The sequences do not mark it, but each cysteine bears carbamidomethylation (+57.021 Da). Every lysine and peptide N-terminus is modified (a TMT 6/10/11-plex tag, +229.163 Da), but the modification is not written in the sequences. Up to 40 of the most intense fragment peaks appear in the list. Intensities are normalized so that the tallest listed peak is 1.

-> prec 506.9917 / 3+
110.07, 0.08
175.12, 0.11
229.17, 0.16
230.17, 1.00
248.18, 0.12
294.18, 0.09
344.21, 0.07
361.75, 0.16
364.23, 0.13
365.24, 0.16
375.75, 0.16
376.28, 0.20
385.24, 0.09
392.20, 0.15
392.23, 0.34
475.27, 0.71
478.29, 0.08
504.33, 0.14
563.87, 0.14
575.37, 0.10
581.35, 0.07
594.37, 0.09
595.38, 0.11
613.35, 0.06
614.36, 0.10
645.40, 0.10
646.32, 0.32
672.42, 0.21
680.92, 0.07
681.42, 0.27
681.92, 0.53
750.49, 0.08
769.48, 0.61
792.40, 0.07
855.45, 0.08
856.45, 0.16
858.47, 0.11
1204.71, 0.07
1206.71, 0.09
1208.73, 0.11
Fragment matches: 376.28 (y1 +K), 504.33 (y2 +Q), 575.37 (y3 +A), 672.42 (y4 +P), 769.48 (y5 +P), 385.24 (y5^2+), 563.87 (y6^2+ +K), 750.49 (b2 +YK), 375.75 (b2^2+), 365.24 (a1), 230.17 (tag ion)
Best match: YKPPAQK 0.99
Molecular formula: C63[13C]12H122N13[15N]3O16; Calculated mass: 1517.9538 Da; Matched intensity: 39%; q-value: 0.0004; Cleavage: one end was not made by the enzyme; Order not shown by the fragments: none

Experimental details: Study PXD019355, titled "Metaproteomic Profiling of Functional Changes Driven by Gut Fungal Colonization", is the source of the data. In terms of species, the sample is from Mus musculus. Proteolysis: trypsin. MS/MS on Orbitrap Fusion Lumos, fragmentation by HCD.